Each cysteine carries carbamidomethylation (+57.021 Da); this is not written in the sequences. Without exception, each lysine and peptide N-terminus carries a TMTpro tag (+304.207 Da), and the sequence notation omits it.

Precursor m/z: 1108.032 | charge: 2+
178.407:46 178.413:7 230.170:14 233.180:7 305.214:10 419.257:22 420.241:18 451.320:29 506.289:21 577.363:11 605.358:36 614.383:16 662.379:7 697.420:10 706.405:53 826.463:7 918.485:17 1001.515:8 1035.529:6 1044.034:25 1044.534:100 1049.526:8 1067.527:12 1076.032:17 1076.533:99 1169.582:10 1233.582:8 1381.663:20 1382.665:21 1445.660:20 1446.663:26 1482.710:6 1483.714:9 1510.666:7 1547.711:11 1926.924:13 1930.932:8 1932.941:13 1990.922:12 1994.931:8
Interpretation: NSVTPDMM[Oxidation]EEM[Oxidation]YK
Probability: 0.90
Other possibilities: none in contention
Molecular formula: C81[13C]14H153N17[15N]4O32S3
Calculated mass: 2214.0504 Da
Cleavages seen: 8 of 12
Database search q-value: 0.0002
Source protein: Large ribosomal subunit protein uL18 (RPL5, P46777)
Position in protein: 229-241
Ions assigned: intact tag at 305.214, b1 at 419.257, y1 at 451.320, b2 at 506.289, a3 at 577.363, b3 at 605.358, y2 at 614.383, y3-CH4SO at 697.420, b4 at 706.405, y4-CH4SO at 826.463, b6 at 918.485, b7 at 1049.526, precursor-CH4SO 2+ at 1076.032, y7-CH4SO at 1233.582, y9-CH4SO at 1445.660, y9-CH4SO isotope at 1446.663

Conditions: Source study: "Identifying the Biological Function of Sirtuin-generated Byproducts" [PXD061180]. The material is from Homo sapiens. enzyme=trypsin. Recorded with HCD fragmentation (instrument: Orbitrap Fusion Lumos).